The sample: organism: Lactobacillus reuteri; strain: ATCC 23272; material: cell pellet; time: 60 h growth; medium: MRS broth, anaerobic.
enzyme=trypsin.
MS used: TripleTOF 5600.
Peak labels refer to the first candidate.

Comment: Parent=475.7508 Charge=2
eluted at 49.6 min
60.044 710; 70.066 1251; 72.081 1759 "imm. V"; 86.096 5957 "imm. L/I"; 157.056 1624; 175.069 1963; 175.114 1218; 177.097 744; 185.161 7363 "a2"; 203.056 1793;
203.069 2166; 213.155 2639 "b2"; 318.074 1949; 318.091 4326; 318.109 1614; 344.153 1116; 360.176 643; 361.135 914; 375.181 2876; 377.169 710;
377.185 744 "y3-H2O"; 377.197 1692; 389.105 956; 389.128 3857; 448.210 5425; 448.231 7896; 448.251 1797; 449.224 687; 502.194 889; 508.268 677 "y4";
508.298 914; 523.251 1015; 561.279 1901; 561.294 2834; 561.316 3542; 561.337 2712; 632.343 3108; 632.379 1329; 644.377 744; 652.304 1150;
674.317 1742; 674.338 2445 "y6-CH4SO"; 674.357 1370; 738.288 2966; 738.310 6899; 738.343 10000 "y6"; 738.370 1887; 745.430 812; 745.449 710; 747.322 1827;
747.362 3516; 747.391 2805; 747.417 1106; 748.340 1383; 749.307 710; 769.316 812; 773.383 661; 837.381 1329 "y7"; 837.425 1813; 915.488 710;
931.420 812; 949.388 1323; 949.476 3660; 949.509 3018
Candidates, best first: {"LVDDLM(ox)TK": 0.75}
Another precursor seems to contribute: SDDAIAMAR (2+), giving b2 203.07, b3 318.09, y3 377.20, b4 389.13, y4 448.23, y5 561.32, y7 747.39